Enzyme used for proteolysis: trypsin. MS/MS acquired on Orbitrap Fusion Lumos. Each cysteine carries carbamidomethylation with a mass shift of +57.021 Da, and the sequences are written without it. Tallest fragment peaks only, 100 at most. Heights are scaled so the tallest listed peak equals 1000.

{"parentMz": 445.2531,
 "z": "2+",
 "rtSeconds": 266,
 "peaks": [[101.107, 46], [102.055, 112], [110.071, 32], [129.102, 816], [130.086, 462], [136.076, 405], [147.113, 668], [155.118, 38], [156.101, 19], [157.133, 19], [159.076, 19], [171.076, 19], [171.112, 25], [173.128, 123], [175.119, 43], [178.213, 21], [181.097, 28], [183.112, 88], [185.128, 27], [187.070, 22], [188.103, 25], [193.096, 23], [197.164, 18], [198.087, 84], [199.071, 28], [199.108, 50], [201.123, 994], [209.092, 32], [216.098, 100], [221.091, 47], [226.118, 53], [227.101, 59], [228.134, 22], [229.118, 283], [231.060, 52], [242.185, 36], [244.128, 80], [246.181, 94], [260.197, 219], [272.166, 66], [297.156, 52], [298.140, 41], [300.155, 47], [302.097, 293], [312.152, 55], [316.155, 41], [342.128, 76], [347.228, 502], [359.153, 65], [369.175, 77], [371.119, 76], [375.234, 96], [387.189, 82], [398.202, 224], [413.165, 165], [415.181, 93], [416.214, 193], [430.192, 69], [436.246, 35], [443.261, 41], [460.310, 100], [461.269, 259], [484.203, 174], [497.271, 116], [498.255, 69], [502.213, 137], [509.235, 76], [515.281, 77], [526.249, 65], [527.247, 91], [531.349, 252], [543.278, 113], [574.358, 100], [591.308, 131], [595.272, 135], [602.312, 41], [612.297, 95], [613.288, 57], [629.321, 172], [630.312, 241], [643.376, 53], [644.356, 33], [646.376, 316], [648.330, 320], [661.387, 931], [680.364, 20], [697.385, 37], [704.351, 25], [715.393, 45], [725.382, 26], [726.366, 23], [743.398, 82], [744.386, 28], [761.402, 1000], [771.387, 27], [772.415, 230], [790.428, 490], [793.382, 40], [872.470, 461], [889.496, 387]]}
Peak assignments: [(147.11, "y1"), (260.20, "y2"), (347.23, "y3"), (460.31, "y4"), (531.35, "y5"), (646.38, "y6"), (761.40, "y7"), (244.13, "b2"), (359.15, "b3"), (430.19, "b4"), (543.28, "b5"), (630.31, "b6"), (743.40, "b7"), (129.10, "y1-H2O"), (130.09, "y1-NH3"), (242.19, "y2-H2O"), (226.12, "b2-H2O"), (227.10, "b2-NH3"), (342.13, "b3-NH3"), (413.17, "b4-NH3"), (526.25, "b5-NH3"), (612.30, "b6-H2O"), (725.38, "b7-H2O"), (726.37, "b7-NH3"), (101.11, "a1"), (515.28, "a5"), (602.31, "a6"), (715.39, "a7"), (436.25, "p-H2O++"), (889.50, "p"), (300.16, "internal-DAL"), (302.10, "internal-DDA"), (387.19, "internal-DALS"), (415.18, "internal-DDAL")]
Plausible peptides: {"KDDALSLK": "99%"}
Mods: none
Molecular formula: C38H68N10O14
Mass error: +0.0 ppm
Intensity explained: 45%
Bond coverage: 7 of 7
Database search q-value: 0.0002